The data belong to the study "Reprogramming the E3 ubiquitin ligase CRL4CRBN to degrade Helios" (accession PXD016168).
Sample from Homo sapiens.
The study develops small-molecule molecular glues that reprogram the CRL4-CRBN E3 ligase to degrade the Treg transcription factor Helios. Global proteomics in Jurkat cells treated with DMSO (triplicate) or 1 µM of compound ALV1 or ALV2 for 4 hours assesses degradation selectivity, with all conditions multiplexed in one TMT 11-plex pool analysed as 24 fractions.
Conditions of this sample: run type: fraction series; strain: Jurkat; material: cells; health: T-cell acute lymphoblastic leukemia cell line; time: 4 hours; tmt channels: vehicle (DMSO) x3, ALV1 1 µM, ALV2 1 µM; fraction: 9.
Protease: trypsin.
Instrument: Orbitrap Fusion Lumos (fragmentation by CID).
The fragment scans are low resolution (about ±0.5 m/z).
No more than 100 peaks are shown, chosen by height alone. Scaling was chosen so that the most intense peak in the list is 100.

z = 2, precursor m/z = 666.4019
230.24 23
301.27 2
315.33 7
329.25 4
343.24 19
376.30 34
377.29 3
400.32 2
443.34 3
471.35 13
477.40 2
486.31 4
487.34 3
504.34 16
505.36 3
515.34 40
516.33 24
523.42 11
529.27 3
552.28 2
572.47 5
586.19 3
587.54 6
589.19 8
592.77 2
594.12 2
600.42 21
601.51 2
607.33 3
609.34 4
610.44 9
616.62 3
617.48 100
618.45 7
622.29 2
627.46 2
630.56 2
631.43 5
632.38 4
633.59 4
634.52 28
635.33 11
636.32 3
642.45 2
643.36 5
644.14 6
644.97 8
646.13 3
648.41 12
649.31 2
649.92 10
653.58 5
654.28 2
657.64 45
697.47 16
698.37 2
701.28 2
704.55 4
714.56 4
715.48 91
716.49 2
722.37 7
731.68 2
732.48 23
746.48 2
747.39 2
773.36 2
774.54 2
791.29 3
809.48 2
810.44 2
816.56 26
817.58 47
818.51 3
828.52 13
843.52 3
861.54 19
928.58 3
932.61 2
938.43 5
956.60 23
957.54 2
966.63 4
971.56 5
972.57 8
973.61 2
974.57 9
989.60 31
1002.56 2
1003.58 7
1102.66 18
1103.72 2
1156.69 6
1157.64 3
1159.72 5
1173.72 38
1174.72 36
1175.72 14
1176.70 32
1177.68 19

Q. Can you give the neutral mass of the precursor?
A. It comes to 1330.789 Da, via (m/z − 1.00728) × 2.

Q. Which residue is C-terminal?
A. Lysine (K)

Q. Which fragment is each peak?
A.
376.30 y1
504.34 y2
617.48 y3
732.48 y4
861.54 y5
989.60 y6
343.24 b1
471.35 b2
600.42 b3
715.48 b4
828.52 b5
956.60 b6
714.56 y4-H2O
843.52 y5-H2O
971.56 y6-H2O
972.57 y6-NH3
697.47 b4-H2O
810.44 b5-H2O
315.33 a1
443.34 a2
572.47 a3
928.58 a6
657.64 precursor-H2O^2
377.29 y1+i
505.36 y2+i
601.51 b3+i
618.45 y3+i
716.49 b4+i
957.54 b6+i
973.61 y6-NH3+i

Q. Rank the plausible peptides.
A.
1. (+229.16)-LQEDLQK(+229.16) | very strong

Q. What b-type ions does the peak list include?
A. b1, b2, b3, b4, b5 and b6.

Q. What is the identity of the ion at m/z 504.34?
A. The ion y2 accounts for m/z 504.34: the last 2 residues (QK), charge 1+.

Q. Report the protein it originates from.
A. RUN and FYVE domain-containing protein 2 (RUFY2, Q8WXA3), residues 459 to 465 (shared; other genes: 1).

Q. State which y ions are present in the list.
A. y1, y2, y3, y4, y5 and y6.